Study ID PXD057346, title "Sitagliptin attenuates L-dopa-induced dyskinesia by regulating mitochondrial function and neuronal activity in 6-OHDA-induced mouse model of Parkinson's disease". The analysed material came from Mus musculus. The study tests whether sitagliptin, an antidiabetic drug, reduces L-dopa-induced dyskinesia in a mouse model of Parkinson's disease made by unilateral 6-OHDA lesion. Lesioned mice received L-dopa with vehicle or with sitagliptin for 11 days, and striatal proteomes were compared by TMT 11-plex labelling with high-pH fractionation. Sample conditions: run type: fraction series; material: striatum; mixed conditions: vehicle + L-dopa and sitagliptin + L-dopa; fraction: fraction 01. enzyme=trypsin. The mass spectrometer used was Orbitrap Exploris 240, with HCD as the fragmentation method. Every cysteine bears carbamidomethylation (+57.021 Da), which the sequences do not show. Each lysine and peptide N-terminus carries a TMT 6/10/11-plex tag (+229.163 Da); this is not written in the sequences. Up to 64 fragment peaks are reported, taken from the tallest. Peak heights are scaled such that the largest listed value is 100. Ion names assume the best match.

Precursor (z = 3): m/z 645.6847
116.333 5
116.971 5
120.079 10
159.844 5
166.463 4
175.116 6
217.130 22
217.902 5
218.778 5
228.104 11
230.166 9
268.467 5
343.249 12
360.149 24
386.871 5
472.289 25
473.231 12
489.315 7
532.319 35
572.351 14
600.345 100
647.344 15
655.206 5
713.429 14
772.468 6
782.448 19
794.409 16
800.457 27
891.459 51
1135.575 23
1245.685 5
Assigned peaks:
* 600.345 = b3
* 891.459 = y7
* 532.319 = y4
* 800.457 = b5
* 472.289 = b2
* 360.149 = int. PFD
* 1135.575 = y9
* 782.448 = b5-H2O
* 794.409 = y6
* 647.344 = y5
* 572.351 = a3
* 713.429 = b4
* 473.231 = int. PFDL
* 343.249 = b1
* 120.079 = immonium F
* 230.166 = cleaved tag
* 175.116 = y1
* 772.468 = a5
Peptide call: LEQISPFPFDLIMR
Confidence: high, 99%
Matched intensity: 82%
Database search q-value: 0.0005
Source protein: 2-oxoglutarate dehydrogenase-like, mitochondrial (Ogdhl, E9Q7L0)
Protein positions: 935-948
Taxon: Mus musculus